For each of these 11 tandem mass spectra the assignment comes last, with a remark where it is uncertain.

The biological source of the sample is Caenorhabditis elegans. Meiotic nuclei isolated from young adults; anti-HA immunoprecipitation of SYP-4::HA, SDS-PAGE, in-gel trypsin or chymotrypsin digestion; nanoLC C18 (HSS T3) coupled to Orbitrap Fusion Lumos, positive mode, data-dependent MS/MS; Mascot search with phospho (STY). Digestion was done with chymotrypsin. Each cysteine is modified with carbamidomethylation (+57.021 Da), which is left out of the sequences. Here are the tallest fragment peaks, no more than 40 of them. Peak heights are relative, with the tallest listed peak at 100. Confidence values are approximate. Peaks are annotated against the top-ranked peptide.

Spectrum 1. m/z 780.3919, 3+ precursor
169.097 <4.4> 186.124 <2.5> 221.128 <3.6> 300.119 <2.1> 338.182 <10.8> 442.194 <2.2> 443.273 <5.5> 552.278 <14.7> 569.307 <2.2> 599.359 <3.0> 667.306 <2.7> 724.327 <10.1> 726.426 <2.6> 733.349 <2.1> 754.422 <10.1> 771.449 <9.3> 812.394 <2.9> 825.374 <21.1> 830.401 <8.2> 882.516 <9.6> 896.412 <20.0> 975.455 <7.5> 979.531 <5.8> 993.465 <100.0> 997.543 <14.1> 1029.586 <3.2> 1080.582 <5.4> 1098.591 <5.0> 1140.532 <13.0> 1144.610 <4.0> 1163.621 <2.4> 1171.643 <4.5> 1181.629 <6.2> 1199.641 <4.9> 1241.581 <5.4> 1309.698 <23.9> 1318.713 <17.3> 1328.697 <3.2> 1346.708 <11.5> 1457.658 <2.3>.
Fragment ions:
338.18,y2
552.28,y4
667.31,y5
724.33,y6
825.37,y7
896.41,y8
993.47,y9
1140.53,y10
1241.58,y11
1457.66,y13
186.12,b2
443.27,b4
754.42,b7
882.52,b8
997.54,b9
1098.59,b10
1199.64,b11
1346.71,b12
975.46,y9-H2O
169.10,b2-NH3
979.53,b9-H2O
1080.58,b10-H2O
1181.63,b11-H2O
1328.70,b12-H2O
726.43,a7
1171.64,a11
1318.71,a12
442.19,internal-PATGD
Potential peptides: {"GKTRPDVKDTTFPATGDVDRY": "99%"}
PTMs: none
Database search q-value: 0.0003

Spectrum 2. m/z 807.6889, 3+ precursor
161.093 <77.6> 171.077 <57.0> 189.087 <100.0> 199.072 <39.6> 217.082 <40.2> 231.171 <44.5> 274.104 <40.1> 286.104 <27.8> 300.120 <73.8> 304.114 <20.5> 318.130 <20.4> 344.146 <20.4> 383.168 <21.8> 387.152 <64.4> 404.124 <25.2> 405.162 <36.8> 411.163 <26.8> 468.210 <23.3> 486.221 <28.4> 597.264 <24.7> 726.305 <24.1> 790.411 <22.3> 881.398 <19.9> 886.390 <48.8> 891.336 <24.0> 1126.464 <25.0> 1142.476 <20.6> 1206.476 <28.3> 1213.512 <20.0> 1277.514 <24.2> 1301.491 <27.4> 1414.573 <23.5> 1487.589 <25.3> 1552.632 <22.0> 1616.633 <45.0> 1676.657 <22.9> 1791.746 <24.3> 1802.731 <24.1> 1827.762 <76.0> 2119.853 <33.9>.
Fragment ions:
231.17,y2
189.09,b2
318.13,b3
405.16,b4
1126.46,b11
1676.66,b15
2119.85,b19
171.08,b2-H2O
300.12,b3-H2O
387.15,b4-H2O
486.22,b5-H2O
161.09,a2
199.07,internal-SE-H2O
217.08,internal-SE
274.10,internal-SEG
286.10,internal-SES-H2O
304.11,internal-SES
404.12,internal-CDQ
411.16,internal-SEGH
Potential peptides: {"TSESVSEGHPDKM[Oxidation]CDQISDAVL": "90%"}
PTMs: oxidation on M13
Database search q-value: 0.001

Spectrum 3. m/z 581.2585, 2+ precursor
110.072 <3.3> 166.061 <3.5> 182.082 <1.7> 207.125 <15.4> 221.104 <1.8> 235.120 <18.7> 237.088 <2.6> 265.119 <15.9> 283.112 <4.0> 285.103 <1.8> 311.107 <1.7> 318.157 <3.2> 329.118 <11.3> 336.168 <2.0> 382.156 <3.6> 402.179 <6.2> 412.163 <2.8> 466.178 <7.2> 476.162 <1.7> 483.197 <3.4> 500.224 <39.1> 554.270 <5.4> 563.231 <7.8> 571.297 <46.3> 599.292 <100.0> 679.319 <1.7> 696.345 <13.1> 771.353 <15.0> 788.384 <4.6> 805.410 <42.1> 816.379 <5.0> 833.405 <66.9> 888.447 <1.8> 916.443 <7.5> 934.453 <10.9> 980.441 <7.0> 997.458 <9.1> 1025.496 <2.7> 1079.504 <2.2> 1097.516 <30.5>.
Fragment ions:
182.08,y1
329.12,y2
466.18,y3
563.23,y4
500.22,b4
599.29,b5
696.35,b6
833.41,b7
980.44,b8
265.12,y2-CH4SO
311.11,y2-H2O
402.18,y3-CH4SO
483.20,b4-NH3
679.32,b6-NH3
816.38,b7-NH3
916.44,b8-CH4SO
571.30,a5
805.41,a7
207.13,internal-PH-CO
235.12,internal-PH
285.10,internal-HM[Oxidation]
382.16,internal-PHM[Oxidation]
110.07,imm H
Potential peptides: {"RNDNVPHM[Oxidation]Y": "99%"}
PTMs: oxidation on M8
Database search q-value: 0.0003

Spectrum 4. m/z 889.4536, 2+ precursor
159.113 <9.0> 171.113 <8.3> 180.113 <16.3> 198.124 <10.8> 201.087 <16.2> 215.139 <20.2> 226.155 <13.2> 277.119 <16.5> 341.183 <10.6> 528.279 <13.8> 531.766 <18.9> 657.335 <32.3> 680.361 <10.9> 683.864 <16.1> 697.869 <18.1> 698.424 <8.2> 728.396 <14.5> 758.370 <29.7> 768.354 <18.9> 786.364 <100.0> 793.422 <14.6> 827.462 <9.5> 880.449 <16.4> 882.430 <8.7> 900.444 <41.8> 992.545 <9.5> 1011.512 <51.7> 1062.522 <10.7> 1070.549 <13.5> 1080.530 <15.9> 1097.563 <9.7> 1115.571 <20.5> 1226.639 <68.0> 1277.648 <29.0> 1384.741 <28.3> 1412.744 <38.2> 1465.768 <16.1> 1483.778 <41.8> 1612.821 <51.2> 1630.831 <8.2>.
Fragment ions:
680.36,y6
992.55,y9
528.28,b4
786.36,b6
1011.51,b8
1226.64,b10
657.34,b11++
1412.74,b12
1483.78,b13
1612.82,b14
277.12,y2-H2O
768.35,b6-H2O
1080.53,b9-H2O
697.87,b12-H2O++
1465.77,b13-H2O
215.14,a2
758.37,a6
1384.74,a12
880.45,precursor-H2O++
171.11,internal-VA
201.09,internal-AE
226.16,internal-PK
Potential peptides: {"ELEREEPKSKSVAEF": "99%"}
PTMs: none
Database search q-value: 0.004

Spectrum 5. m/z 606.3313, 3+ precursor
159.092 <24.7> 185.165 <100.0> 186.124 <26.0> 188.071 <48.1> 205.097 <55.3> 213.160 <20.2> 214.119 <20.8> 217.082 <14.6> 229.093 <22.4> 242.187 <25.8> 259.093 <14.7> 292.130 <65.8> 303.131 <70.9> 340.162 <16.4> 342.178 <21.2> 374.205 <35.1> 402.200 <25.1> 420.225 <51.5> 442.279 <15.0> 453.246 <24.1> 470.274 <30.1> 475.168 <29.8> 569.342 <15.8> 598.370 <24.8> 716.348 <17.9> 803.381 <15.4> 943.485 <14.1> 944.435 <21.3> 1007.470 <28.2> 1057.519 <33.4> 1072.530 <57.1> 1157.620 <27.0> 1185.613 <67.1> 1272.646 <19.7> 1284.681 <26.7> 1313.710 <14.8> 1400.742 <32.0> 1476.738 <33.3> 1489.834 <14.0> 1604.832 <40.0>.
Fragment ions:
205.10,y1
292.13,y2
420.23,y3
1007.47,y8
1476.74,y13
1604.83,y14
213.16,b2
569.34,b6
1284.68,b12
185.17,a2
229.09,internal-GGN
342.18,internal-GGNL
475.17,internal-SEEE
159.09,imm W
Potential peptides: {"LVKGGNLKSEEEIKSW": "99%"}
PTMs: none
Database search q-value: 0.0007

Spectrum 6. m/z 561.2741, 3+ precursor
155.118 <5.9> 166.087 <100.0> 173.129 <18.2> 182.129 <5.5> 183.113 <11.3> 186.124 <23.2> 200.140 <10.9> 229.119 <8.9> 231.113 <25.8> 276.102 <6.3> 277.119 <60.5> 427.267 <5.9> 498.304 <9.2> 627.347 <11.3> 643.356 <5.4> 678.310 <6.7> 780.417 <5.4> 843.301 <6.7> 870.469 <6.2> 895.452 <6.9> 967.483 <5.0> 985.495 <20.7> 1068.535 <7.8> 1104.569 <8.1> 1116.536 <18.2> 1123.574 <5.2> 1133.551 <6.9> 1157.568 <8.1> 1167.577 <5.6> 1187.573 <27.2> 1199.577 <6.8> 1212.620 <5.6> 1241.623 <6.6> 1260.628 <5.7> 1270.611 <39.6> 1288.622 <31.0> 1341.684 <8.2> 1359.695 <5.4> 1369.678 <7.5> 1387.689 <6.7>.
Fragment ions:
166.09,y1
427.27,b4
498.30,b5
627.35,b6
870.47,b8
985.50,b9
1116.54,b10
1187.57,b11
1288.62,b12
1387.69,b13
277.12,y2-H2O
967.48,b9-H2O
1270.61,b12-H2O
1369.68,b13-H2O
1260.63,a12
1359.70,a13
186.12,internal-GK
200.14,internal-KA
229.12,internal-VE
Potential peptides: {"[Acetyl]-AGKKAEKDDMATVEF": "98%"}
PTMs: acetylation on the N-terminus
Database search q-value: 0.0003

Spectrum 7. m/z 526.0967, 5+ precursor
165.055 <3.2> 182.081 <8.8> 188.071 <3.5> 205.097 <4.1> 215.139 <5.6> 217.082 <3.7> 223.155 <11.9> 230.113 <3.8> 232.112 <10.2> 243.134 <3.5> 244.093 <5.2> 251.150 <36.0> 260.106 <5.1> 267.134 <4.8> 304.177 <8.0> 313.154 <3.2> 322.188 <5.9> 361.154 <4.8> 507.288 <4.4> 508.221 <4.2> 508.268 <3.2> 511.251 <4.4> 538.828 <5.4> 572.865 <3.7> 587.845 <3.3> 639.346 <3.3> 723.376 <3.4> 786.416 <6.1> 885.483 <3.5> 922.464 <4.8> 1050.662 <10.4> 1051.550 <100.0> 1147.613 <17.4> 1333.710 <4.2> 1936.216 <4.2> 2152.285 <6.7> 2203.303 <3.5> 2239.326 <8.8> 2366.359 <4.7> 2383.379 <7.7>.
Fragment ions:
182.08,y1
511.25,y4
639.35,y5
786.42,y6
885.48,y7
507.29,y8++
1936.22,y16
2152.29,y18
2239.33,y19
2383.38,y21
244.09,b2
2366.36,y21-NH3
Potential peptides: {"DQGSSSEKIQKLKIAKVFKNSKY": "90%"}
PTMs: none
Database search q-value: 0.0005

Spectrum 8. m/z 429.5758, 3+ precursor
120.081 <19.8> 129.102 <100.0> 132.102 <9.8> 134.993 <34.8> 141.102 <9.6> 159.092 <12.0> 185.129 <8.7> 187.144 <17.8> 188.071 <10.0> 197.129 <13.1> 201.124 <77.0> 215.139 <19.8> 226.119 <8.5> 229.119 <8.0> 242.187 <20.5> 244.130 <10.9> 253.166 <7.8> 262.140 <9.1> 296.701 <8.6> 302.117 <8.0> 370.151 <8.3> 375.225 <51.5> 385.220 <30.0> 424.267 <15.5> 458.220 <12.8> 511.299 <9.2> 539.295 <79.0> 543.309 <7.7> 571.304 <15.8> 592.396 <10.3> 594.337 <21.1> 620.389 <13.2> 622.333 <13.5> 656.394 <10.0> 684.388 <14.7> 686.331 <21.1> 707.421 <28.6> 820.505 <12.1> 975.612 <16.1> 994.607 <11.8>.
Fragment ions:
132.10,y1
375.23,y3
229.12,b2
385.22,b3
539.30,b5
686.33,b6
994.61,y9-CH4SO
622.33,b6-CH4SO
201.12,a2
511.30,a5
302.12,internal-PGM[Oxidation]
424.27,internal-LRPG
458.22,internal-RPGM[Oxidation]
Potential peptides: {"DLRPGM[Oxidation]IIKDL": "75%", "RPGM[Oxidation]IIKDLDL": "20%"}
More than one sequence is compatible with the scan.

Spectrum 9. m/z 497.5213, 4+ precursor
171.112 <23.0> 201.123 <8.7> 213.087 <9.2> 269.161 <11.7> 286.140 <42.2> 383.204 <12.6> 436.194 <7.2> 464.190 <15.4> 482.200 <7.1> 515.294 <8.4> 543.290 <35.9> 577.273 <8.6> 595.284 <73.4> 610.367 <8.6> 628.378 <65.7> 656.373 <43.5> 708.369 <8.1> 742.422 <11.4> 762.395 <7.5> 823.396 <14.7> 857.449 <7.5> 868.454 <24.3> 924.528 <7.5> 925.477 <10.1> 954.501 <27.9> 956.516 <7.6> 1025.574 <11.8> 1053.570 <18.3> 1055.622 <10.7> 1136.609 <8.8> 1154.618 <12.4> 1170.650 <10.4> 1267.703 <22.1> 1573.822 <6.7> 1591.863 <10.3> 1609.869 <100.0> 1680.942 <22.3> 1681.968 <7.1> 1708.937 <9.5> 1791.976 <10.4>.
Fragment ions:
171.11,b2
543.29,b5
656.37,b6
868.45,b8
925.48,b9
1609.87,b15
1708.94,b16
1055.62,y10-CH4SO
1170.65,y11-CH4SO
1267.70,y12-CH4SO
956.52,y17-H2O++
1591.86,b15-H2O
1791.98,b17-CH4SO
515.29,a5
628.38,a6
1680.94,a16
286.14,internal-DGI
Potential peptides: {"GIRESLPDGIKRATDVM[Oxidation]L": "90%"}
PTMs: oxidation on M17
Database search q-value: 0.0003

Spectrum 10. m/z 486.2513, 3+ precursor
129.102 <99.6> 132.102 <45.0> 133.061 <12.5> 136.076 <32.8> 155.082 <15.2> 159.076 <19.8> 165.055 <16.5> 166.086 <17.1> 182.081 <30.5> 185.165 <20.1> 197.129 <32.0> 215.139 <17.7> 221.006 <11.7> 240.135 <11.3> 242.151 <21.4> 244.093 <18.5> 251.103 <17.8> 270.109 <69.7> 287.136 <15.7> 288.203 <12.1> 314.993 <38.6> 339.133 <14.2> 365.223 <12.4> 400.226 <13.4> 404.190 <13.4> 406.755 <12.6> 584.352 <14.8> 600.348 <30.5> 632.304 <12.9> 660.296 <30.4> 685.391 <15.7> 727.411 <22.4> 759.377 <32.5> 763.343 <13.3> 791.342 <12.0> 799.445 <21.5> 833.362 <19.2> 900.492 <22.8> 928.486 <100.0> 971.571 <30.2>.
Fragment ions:
132.10,y1
600.35,b5
799.45,b7
400.23,b7++
928.49,b8
242.15,y2-H2O
900.49,a8
270.11,internal-PGD
Potential peptides: {"RKTVDQAEPGDQL": "90%"}
PTMs: none
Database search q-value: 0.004

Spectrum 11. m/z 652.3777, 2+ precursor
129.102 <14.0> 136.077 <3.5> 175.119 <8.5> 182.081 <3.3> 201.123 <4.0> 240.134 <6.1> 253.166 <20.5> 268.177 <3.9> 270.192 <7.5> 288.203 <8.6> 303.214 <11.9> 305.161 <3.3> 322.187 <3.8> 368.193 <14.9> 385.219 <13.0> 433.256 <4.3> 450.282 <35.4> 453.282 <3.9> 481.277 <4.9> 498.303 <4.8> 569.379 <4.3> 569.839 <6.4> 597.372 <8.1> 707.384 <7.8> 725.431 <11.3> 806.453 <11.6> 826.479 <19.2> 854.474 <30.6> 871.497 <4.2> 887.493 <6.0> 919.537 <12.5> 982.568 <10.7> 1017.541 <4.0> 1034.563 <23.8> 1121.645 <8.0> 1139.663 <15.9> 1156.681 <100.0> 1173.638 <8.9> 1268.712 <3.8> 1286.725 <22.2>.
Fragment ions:
322.19,y2
450.28,y3
707.38,y5
806.45,y6
919.54,y7
1034.56,y8
270.19,b2
385.22,b3
498.30,b4
597.37,b5
725.43,b6
854.47,b7
982.57,b8
569.84,b9++
305.16,y2-NH3
433.26,y3-NH3
1017.54,y8-NH3
1173.64,y9-NH3
253.17,b2-NH3
368.19,b3-NH3
481.28,b4-NH3
1121.65,b9-NH3
569.38,a5
826.48,a7
Potential peptides: {"LRDIVQEKRF": "99%"}
PTMs: none
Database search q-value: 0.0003